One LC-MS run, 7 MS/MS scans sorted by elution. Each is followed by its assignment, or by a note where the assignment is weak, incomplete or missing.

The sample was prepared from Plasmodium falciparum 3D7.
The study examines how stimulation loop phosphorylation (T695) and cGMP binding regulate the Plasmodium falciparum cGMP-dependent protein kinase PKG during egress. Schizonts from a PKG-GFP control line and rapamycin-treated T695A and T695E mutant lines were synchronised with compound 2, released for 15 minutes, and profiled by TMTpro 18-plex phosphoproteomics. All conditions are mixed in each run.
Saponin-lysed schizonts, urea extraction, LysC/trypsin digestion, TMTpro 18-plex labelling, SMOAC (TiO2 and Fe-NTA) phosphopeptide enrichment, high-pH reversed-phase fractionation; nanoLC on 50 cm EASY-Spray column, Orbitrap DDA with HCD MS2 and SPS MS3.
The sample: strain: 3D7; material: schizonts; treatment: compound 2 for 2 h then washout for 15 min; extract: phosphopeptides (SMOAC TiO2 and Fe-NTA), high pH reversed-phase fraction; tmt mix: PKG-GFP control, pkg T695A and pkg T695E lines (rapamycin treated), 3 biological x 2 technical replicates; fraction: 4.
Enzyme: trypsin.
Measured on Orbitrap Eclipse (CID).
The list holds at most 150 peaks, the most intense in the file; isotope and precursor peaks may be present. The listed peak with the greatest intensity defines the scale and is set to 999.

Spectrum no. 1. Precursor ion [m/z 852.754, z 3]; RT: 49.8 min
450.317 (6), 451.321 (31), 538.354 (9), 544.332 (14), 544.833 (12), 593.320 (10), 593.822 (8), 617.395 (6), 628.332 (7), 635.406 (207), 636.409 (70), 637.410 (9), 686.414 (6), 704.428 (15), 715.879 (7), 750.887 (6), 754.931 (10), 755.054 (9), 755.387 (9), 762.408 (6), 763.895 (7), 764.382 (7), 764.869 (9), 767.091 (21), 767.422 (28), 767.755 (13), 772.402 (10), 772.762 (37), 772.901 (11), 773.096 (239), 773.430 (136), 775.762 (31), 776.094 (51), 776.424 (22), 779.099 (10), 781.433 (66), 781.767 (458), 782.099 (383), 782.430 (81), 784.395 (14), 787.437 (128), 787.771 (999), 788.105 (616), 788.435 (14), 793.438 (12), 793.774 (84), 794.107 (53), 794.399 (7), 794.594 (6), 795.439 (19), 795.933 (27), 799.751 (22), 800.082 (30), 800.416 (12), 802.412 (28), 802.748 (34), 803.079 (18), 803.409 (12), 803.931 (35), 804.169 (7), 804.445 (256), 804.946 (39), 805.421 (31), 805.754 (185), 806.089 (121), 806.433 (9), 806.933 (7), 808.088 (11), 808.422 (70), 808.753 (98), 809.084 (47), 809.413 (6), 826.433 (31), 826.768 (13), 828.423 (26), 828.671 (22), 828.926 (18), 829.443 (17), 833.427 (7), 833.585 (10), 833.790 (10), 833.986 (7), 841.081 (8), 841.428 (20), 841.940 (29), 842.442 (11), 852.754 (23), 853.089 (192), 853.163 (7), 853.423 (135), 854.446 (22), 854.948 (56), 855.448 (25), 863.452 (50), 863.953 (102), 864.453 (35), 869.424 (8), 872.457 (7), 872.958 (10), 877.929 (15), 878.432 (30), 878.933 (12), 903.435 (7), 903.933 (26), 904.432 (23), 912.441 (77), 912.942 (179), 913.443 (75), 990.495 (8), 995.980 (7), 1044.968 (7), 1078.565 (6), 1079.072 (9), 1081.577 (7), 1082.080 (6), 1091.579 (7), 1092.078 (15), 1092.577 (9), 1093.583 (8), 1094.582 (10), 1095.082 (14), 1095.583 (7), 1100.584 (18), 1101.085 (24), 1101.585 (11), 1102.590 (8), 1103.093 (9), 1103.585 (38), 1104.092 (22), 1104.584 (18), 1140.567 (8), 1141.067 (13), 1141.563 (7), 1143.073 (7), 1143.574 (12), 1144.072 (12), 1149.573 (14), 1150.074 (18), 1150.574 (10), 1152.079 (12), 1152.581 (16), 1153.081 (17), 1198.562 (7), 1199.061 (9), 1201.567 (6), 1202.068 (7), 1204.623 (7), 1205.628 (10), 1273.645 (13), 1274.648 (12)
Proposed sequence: (tmtpro)-TNQNNNITS(ph)RNIS(ph)PSK(tmtpro), probability 70%; alternatively (tmtpro)-TNQNNNIT(ph)SRNIS(ph)PSK(tmtpro), probability 15%
Observed mass: 2555.240 Da
Peak labels (first sequence):
451.321: y1
538.354: y2
544.332: y7-H3PO4++
544.833: y7-H3PO4++ iso1
593.320: y7++
593.822: y7++ iso1
617.395: y3-H2O
635.406: y3
636.409: y3 iso1
637.410: y3 iso2
704.428: y4-H3PO4
762.408: b4
772.402: b11-H3PO4++
772.901: b11-H3PO4++ iso1
784.395: y4-H2O
802.412: y4
803.409: y4 iso1
852.754: p+++
869.424: b12-NH3++
877.929: b12++
878.432: b12++ iso1
878.933: b12++ iso2
912.441: b13-H3PO4++
990.495: b6
1044.968: b15-NH3++
1103.585: b7
1104.584: b7 iso1
1204.623: b8
1205.628: b8 iso1
1273.645: b9-H3PO4
1274.648: b9-H3PO4 iso1

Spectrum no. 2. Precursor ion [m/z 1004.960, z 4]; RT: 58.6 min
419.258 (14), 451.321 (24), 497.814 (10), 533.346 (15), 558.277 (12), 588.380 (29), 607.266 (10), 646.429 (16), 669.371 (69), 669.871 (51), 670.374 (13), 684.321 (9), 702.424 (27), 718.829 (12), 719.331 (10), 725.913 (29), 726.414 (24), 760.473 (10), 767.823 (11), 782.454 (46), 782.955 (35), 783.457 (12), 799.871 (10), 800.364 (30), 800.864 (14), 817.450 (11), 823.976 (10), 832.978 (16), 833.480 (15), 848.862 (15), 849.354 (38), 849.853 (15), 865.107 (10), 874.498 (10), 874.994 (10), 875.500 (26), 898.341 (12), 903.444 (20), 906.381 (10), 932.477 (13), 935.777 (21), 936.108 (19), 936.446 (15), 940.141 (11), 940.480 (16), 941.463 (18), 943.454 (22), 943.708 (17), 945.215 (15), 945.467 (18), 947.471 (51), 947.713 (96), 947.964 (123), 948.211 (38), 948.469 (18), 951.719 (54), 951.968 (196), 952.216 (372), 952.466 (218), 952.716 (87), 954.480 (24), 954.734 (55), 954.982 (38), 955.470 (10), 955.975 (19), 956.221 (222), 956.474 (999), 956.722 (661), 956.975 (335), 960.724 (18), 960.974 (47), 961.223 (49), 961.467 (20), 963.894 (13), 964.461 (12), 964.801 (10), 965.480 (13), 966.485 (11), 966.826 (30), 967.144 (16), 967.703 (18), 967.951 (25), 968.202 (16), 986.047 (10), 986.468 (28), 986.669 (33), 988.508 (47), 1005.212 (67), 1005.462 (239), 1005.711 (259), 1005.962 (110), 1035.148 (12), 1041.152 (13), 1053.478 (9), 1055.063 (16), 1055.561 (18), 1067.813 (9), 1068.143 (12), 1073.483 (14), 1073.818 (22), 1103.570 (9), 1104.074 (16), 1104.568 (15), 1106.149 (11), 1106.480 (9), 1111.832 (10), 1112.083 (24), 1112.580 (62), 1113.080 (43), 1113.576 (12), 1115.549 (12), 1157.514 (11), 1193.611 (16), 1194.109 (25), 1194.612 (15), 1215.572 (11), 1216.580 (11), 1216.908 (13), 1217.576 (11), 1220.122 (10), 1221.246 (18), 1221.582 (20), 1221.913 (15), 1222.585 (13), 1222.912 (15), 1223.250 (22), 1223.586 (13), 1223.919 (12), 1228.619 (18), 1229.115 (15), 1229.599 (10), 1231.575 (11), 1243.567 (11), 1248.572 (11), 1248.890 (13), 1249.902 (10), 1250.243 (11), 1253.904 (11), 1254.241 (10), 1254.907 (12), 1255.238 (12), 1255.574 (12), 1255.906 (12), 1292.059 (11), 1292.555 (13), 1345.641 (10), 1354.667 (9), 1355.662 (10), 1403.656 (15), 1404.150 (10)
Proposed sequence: (tmtpro)-K(tmtpro)QENNDILTTNNNDYS(ph)HDNS(ph)NDNHK(tmtpro), probability 35%; alternatively (tmtpro)-K(tmtpro)QENNDILTTNNNDY(ph)S(ph)HDNSNDNHK(tmtpro), probability 30%; alternatively (tmtpro)-K(tmtpro)QENNDILTTNNNDY(ph)SHDNS(ph)NDNHK(tmtpro), probability 10%
Observed mass: 4015.811 Da
Peak labels (first sequence):
451.321: y1
497.814: b3++
588.380: y2
669.371: b6++
669.871: b6++ iso1
670.374: b6++ iso2
702.424: y3
725.913: b7++
726.414: b7++ iso1
782.454: b8++
782.955: b8++ iso1
783.457: b8++ iso2
817.450: y4
823.976: b9-H2O++
832.978: b9++
833.480: b9++ iso1
848.862: y11-H3PO4++
874.498: b10-H2O++
874.994: b10-H2O++ iso1
935.777: b18+++
936.108: b18+++ iso1
936.446: b18+++ iso2
1103.570: b14-NH3++
1104.074: b14-NH3++ iso1
1104.568: b14-NH3++ iso2
1112.083: b14++
1112.580: b14++ iso1
1113.080: b14++ iso2
1113.576: b14++ iso3
1193.611: b15++
1194.109: b15++ iso1
1194.612: b15++ iso2
1345.641: b17++

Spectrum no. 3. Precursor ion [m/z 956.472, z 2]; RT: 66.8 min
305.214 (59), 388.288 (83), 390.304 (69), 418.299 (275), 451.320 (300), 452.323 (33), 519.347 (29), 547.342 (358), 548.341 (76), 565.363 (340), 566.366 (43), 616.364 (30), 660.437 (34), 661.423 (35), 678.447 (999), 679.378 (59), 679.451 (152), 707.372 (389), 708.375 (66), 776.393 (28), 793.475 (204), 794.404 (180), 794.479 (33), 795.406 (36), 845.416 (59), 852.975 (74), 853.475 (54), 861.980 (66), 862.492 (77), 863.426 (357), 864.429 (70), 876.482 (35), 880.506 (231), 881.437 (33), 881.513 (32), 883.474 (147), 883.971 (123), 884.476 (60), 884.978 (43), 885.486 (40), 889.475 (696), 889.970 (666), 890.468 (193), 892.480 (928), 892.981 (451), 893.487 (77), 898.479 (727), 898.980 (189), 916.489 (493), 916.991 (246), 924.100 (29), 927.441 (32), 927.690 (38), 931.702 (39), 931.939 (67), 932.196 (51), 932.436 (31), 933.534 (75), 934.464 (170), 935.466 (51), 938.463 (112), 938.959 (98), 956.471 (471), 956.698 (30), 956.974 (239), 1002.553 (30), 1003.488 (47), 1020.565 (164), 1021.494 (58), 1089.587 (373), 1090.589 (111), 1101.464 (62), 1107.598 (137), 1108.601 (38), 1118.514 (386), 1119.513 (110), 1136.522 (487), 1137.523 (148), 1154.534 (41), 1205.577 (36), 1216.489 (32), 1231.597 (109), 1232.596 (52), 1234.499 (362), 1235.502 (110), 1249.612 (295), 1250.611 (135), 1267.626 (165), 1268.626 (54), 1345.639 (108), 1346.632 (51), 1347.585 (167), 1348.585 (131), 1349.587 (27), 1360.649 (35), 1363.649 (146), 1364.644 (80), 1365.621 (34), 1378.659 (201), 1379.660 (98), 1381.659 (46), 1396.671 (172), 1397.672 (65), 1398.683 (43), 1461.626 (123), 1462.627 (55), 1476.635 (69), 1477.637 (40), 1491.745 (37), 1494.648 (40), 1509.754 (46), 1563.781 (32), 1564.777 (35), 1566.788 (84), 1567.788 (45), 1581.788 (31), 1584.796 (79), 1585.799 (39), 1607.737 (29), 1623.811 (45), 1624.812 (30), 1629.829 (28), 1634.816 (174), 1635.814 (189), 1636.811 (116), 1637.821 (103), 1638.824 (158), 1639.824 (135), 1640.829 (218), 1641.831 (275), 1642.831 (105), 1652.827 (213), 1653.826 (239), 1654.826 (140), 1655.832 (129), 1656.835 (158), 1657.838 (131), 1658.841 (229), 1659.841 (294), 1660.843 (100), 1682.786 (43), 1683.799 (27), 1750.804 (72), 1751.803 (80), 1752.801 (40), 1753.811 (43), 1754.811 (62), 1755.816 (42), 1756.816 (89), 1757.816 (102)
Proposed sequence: (tmtpro)-LEC(cam)SS(ph)ASDINK(tmtpro), probability 98%
Elemental formula: C64[13C]14H133N16[15N]4O30PS
Calculated monoisotopic mass: 1910.9306 Da
Observed mass: 1910.929 Da
Residues the ladder does not order: S5-A6
Peak labels:
305.214: tag ion
390.304: a1
418.299: b1
451.320: y1
452.323: y1 iso1
519.347: a2
547.342: b2
548.341: b2 iso1
565.363: y2
566.366: y2 iso1
660.437: y3-H2O
661.423: y3-NH3
678.447: y3
679.378: a3
679.451: y3 iso1
707.372: b3
708.375: b3 iso1
776.393: b4-H2O
793.475: y4
794.404: b4
794.479: y4 iso1
795.406: b4 iso1
862.492: y5-H2O
863.426: b5-H3PO4
864.429: b5-H3PO4 iso1
880.506: y5
881.513: y5 iso1
933.534: y6-H2O
934.464: b6-H3PO4
935.466: b6-H3PO4 iso1
956.471: p++
956.974: p++ iso1
1020.565: y7-H3PO4
1021.494: b7-H3PO4
1101.464: b7-H2O
1107.598: y8-H3PO4
1108.601: y8-H3PO4 iso1
1136.522: b8-H3PO4
1137.523: b8-H3PO4 iso1
1205.577: y8
1216.489: b8-H2O
1234.499: b8
1235.502: b8 iso1
1249.612: b9-H3PO4
1250.611: b9-H3PO4 iso1
1267.626: y9-H3PO4
1268.626: y9-H3PO4 iso1
1347.585: b9
1348.585: b9 iso1
1349.587: b9 iso2
1363.649: b10-H3PO4
1364.644: b10-H3PO4 iso1
1396.671: y10-H3PO4
1397.672: y10-H3PO4 iso1
1398.683: y10-H3PO4 iso2
1461.626: b10
1462.627: b10 iso1
1476.635: y10-H2O
1477.637: y10-H2O iso1
1494.648: y10

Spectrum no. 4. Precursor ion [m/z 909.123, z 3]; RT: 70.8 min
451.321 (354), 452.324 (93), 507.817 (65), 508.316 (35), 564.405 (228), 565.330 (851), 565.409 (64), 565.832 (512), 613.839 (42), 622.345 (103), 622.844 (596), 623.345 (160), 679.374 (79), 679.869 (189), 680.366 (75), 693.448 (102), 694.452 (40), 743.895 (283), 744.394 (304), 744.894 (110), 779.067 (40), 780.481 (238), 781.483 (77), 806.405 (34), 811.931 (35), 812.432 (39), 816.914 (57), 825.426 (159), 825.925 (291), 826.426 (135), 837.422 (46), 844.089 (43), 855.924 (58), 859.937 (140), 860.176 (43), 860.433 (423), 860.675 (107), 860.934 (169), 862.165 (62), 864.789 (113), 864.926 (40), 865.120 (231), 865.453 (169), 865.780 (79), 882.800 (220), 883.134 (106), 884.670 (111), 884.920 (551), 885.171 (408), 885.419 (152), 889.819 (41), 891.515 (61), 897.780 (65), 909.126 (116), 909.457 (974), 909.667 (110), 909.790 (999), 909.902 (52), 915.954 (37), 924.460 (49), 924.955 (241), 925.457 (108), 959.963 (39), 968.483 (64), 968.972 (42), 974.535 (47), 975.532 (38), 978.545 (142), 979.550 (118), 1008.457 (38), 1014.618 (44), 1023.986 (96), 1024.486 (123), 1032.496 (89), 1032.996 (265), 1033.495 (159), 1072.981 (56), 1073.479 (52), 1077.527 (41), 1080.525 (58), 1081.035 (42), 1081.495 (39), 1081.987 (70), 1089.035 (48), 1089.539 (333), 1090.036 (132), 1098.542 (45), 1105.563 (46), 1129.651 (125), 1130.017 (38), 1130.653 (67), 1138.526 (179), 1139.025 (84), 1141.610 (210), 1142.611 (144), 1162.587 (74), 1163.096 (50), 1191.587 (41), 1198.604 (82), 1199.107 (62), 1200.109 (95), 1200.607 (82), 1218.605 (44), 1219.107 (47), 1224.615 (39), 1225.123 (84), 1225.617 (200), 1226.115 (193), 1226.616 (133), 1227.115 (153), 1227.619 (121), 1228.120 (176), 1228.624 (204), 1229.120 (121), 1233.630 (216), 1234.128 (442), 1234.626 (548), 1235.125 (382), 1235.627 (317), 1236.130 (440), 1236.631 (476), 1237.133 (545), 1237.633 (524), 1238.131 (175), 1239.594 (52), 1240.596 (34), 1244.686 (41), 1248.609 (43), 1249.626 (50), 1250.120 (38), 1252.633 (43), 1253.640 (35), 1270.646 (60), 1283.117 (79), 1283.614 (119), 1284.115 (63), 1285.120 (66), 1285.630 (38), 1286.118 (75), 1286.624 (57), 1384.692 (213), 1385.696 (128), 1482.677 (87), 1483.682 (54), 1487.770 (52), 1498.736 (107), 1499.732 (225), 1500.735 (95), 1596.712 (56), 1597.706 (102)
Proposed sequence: (tmtpro)-NK(tmtpro)YDNNEYS(ph)ESEIK(tmtpro), probability 99%
Elemental formula: C97[13C]21H185N22[15N]6O42P
Calculated monoisotopic mass: 2724.3465 Da
Observed mass: 2724.347 Da
Residues the ladder does not order: N1-Y3, S9-E10
Peak labels:
451.321: y1
452.324: y1 iso1
507.817: b3++
508.316: b3++ iso1
564.405: y2
565.330: b4++
565.409: y2 iso1
565.832: b4++ iso1
613.839: b5-NH3++
622.345: b5++
679.374: b6++
693.448: y3
694.452: y3 iso1
743.895: b7++
744.394: b7++ iso1
744.894: b7++ iso2
780.481: y4
781.483: y4 iso1
816.914: b8-NH3++
825.426: b8++
825.925: b8++ iso1
826.426: b8++ iso2
859.937: b9-H3PO4++
891.515: y5-H2O
909.126: p+++
924.460: b10-H3PO4++
978.545: y6-H3PO4
979.550: y6-H3PO4 iso1
1008.457: b11-NH3++
1014.618: b3
1032.496: b12-H3PO4++
1072.981: b12-NH3++
1073.479: b12-NH3++ iso1
1081.495: b12++
1081.987: b12++ iso1
1089.035: b13-H3PO4++
1129.651: b4
1130.653: b4 iso1
1141.610: y7-H3PO4
1142.611: y7-H3PO4 iso1
1239.594: y7
1240.596: y7 iso1
1270.646: y8-H3PO4
1384.692: y9-H3PO4
1385.696: y9-H3PO4 iso1
1482.677: y9
1483.682: y9 iso1
1498.736: y10-H3PO4
1596.712: y10
1597.706: y10 iso1

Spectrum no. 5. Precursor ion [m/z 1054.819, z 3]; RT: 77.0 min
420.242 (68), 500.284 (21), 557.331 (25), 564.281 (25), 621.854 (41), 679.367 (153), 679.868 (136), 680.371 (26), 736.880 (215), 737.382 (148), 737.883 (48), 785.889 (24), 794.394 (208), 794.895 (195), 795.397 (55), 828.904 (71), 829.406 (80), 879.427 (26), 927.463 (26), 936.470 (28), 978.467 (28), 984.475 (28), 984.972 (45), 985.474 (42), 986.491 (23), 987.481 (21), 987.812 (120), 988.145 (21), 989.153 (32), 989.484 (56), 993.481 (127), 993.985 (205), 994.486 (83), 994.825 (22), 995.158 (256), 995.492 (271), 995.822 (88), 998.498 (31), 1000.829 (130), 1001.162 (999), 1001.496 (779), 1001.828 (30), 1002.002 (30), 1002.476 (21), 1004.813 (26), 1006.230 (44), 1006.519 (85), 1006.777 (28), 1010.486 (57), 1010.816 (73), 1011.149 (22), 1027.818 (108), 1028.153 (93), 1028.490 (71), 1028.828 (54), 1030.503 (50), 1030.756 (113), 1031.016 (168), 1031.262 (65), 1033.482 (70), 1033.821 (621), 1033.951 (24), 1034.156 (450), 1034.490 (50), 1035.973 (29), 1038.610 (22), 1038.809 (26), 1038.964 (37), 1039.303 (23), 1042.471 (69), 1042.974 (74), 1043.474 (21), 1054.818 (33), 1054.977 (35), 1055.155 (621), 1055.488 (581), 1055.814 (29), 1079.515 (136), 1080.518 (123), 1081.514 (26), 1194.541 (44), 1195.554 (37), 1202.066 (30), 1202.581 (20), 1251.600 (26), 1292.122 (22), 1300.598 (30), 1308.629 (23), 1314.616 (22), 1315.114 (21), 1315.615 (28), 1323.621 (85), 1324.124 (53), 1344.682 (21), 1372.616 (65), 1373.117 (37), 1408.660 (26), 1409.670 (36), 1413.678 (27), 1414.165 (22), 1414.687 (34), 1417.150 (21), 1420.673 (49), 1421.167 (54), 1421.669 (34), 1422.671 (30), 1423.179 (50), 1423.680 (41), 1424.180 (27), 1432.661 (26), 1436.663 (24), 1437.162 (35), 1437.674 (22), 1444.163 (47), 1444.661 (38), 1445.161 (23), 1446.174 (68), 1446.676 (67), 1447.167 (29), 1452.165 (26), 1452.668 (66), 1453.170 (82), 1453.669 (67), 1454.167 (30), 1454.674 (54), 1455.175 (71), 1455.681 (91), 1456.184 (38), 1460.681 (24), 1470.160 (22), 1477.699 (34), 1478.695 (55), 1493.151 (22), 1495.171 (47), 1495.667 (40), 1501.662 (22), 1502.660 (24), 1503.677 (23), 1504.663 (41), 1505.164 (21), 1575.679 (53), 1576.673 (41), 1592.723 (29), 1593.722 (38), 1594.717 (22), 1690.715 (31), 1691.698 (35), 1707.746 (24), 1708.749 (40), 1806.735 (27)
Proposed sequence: (tmtpro)-DNFK(tmtpro)EDDDS(ph)TLDTSNNVM(ox)LER, probability 95%
Elemental formula: C115[13C]14H207N30[15N]4O53PS
Calculated monoisotopic mass: 3161.4357 Da
Observed mass: 3161.435 Da
Residues the ladder does not order: N2-K4, S9-L11, S14-V17, M18-R21
Peak labels:
420.242: b1
500.284: y4-CH4SO
557.331: b4++
564.281: y4
621.854: b5++
679.367: b6++
679.868: b6++ iso1
680.371: b6++ iso2
736.880: b7++
737.382: b7++ iso1
737.883: b7++ iso2
794.394: b8++
794.895: b8++ iso1
795.397: b8++ iso2
828.904: b9-H3PO4++
829.406: b9-H3PO4++ iso1
879.427: b10-H3PO4++
978.467: y8
993.481: b12-H3PO4++
993.985: b12-H3PO4++ iso1
994.486: b12-H3PO4++ iso2
1033.482: p-CH4SO+++
1033.951: b12-NH3++
1042.471: b12++
1042.974: b12++ iso1
1043.474: b12++ iso2
1054.818: p+++
1079.515: y9
1080.518: y9 iso1
1081.514: y9 iso2
1194.541: y10
1195.554: y10 iso1
1344.682: y12-CH4SO
1477.699: y13-H3PO4
1478.695: y13-H3PO4 iso1
1575.679: y13
1576.673: y13 iso1
1592.723: y14-H3PO4
1593.722: y14-H3PO4 iso1
1594.717: y14-H3PO4 iso2
1690.715: y14
1707.746: y15-H3PO4
1708.749: y15-H3PO4 iso1

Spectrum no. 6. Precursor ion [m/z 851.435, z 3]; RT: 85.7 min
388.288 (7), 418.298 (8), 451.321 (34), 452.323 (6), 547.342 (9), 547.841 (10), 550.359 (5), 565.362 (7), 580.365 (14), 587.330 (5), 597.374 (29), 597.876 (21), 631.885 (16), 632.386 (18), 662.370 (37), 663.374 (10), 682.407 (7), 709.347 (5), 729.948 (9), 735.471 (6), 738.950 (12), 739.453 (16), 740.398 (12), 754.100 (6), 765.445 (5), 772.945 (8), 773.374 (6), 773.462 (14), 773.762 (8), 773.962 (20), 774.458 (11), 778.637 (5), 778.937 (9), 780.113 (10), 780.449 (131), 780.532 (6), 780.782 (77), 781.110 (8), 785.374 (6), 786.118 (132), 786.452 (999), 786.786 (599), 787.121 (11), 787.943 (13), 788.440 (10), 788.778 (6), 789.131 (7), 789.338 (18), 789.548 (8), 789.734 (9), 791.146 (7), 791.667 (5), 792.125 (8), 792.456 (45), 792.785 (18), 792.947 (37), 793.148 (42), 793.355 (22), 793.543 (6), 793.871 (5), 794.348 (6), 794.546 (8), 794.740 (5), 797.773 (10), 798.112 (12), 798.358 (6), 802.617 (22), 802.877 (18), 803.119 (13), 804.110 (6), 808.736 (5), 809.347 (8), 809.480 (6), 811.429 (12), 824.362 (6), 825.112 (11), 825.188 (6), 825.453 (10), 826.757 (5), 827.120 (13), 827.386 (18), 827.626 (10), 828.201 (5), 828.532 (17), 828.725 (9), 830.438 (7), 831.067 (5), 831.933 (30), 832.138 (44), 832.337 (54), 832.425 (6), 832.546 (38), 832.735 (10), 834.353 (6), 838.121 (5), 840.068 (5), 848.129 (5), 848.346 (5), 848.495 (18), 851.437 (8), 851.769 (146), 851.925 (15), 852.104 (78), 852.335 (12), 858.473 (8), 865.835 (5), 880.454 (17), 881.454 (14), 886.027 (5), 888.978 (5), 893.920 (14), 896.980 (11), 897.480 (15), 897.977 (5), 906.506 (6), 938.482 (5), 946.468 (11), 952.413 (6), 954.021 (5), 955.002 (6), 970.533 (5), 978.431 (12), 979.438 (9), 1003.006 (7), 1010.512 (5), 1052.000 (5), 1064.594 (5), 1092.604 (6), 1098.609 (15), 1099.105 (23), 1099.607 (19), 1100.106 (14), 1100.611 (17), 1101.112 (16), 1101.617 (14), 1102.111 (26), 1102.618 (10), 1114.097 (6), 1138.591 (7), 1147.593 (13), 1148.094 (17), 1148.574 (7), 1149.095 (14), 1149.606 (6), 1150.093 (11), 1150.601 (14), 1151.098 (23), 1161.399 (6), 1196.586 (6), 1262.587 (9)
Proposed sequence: (tmtpro)-IEDK(tmtpro)VS(ph)TIS(ph)AC(cam)EK(tmtpro), probability 85%
Elemental formula: C85[13C]21H183N19[15N]6O39P2S
Calculated monoisotopic mass: 2551.2828 Da
Observed mass: 2551.283 Da
Residues the ladder does not order: S6-I8
Peak labels:
418.298: b1
451.321: y1
452.323: y1 iso1
547.342: b2
547.841: b4++
580.365: y2
597.374: b5++
597.876: b5++ iso1
631.885: b6-H3PO4++
632.386: b6-H3PO4++ iso1
662.370: b3
663.374: b3 iso1
682.407: b7-H3PO4++
738.950: b8-H3PO4++
739.453: b8-H3PO4++ iso1
740.398: y3
778.937: b8-H2O++
787.943: b8++
788.440: b8++ iso1
811.429: y4
851.437: p+++
880.454: y5-H3PO4
881.454: y5-H3PO4 iso1
896.980: y10-H3PO4++
897.480: y10-H3PO4++ iso1
897.977: y10-H3PO4++ iso2
978.431: y5
979.438: y5 iso1

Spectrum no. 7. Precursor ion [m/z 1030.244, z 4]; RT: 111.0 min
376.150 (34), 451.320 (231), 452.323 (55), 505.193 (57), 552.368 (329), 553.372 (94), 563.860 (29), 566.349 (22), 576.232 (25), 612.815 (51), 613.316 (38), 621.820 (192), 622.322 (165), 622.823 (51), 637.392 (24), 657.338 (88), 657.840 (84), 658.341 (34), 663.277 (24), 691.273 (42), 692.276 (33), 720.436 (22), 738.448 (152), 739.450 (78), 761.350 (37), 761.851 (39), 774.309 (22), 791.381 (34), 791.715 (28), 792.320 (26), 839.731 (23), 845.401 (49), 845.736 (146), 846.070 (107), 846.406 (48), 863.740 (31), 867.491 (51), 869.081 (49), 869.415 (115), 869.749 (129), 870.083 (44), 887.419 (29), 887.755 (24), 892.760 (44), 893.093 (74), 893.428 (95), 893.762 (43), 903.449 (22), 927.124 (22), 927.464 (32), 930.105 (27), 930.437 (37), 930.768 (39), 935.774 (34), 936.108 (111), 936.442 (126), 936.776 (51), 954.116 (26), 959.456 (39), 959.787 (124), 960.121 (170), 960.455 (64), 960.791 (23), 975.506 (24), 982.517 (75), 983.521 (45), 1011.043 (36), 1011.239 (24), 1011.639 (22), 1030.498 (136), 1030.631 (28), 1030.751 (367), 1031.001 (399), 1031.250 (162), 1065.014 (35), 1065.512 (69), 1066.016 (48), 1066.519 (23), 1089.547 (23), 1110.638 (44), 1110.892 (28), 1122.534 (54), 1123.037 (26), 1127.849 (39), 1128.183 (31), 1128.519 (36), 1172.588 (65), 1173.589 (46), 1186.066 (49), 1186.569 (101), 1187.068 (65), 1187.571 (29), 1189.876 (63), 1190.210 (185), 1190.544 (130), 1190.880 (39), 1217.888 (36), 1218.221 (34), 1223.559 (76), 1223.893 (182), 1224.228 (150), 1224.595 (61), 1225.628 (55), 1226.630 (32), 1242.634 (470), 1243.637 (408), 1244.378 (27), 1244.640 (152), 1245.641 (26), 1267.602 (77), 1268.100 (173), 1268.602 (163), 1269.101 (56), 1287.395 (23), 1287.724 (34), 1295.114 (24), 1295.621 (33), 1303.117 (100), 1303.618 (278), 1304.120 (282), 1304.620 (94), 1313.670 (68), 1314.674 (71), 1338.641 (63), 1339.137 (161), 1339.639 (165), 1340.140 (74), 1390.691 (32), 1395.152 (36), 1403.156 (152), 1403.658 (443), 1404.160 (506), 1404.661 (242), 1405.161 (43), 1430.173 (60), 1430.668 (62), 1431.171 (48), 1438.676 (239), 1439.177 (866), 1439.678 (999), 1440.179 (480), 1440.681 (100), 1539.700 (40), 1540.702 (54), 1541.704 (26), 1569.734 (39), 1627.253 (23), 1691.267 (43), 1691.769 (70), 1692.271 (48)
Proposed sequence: (tmtpro)-NLANEENT(ph)PTAPHLIENQYAAEAPYDEWTK(tmtpro), probability 95%
Elemental formula: C167[13C]14H272N41[15N]4O62P
Calculated monoisotopic mass: 4116.9603 Da
Observed mass: 4116.947 Da
Residues the ladder does not order: N1-E6, T8-A11, P12-H13, L14-E16, N17-Q18, P24-Y25
Peak labels:
376.150: int. PYD
451.320: y1
452.323: y1 iso1
505.193: int. PYDE
552.368: y2
553.372: y2 iso1
612.815: y7-H2O++
613.316: y7-H2O++ iso1
621.820: y7++
622.322: y7++ iso1
622.823: y7++ iso2
657.338: y8++
657.840: y8++ iso1
658.341: y8++ iso2
691.273: int. PYDEW
692.276: int. PYDEW iso1
720.436: y3-H2O
738.448: y3
739.450: y3 iso1
792.320: int. PYDEWT
867.491: y4
887.419: b13++
975.506: b6
982.517: y5
983.521: y5 iso1
1065.014: b16++
1065.512: b16++ iso1
1066.016: b16++ iso2
1066.519: b16++ iso3
1089.547: b7
1172.588: b8-H3PO4
1173.589: b8-H3PO4 iso1
1186.066: b18++
1186.569: b18++ iso1
1187.068: b18++ iso2
1187.571: b18++ iso3
1242.634: y7
1243.637: y7 iso1
1244.640: y7 iso2
1245.641: y7 iso3
1267.602: b19++
1268.100: b19++ iso1
1268.602: b19++ iso2
1269.101: b19++ iso3
1303.117: b20++
1303.618: b20++ iso1
1304.120: b20++ iso2
1304.620: b20++ iso3
1313.670: y8
1314.674: y8 iso1
1338.641: b21++
1339.137: b21++ iso1
1339.639: b21++ iso2
1340.140: b21++ iso3
1403.156: b22++
1403.658: b22++ iso1
1404.160: b22++ iso2
1404.661: b22++ iso3
1430.173: b23-NH3++
1430.668: b23-NH3++ iso1
1431.171: b23-NH3++ iso2
1438.676: b23++
1539.700: b11
1540.702: b11 iso1
1541.704: b11 iso2